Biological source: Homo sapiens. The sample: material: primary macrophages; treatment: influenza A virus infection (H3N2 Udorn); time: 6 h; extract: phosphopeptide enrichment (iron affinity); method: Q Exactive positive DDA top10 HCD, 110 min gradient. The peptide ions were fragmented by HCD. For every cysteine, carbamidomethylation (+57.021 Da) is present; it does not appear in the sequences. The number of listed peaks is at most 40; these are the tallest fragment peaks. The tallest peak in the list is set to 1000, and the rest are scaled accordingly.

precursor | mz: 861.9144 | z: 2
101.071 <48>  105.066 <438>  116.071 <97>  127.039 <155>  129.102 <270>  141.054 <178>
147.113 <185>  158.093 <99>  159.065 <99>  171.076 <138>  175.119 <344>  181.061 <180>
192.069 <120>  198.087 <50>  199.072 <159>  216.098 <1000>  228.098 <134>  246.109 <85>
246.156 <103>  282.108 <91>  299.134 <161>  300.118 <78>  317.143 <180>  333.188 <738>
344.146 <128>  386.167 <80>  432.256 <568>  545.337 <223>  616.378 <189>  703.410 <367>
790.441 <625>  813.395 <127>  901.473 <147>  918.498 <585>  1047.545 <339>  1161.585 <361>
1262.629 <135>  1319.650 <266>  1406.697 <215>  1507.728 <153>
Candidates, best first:
  SQTSGTNEQSSAIVSAR	0.99
Modifications: none; Precursor error: -2.2 ppm; Intensity explained: 77%; Cleavages seen: 15 of 16; Protein match: General vesicular transport factor p115 (USO1, O60763); Protein positions: 766-782; Measured neutral mass: 1721.814 Da; Residues whose order the peaks leave open: S1-Q2
Peak identities: 101.071 = immonium Q; 158.093 = y1-NH3; 175.119 = y1; 198.087 = b2-H2O; 199.072 = b2-NH3; 216.098 = b2; 228.098 = internal TSG-H2O; 246.109 = internal TSG; 246.156 = y2; 299.134 = b3-H2O; 300.118 = b3-NH3; 317.143 = b3; 333.188 = y3; 386.167 = b4-H2O; 432.256 = y4; 545.337 = y5; 616.378 = y6; 703.410 = y7; 790.441 = y8; 901.473 = y9-NH3; 918.498 = y9; 1047.545 = y10; 1161.585 = y11; 1262.629 = y12; 1319.650 = y13; 1406.697 = y14; 1507.728 = y15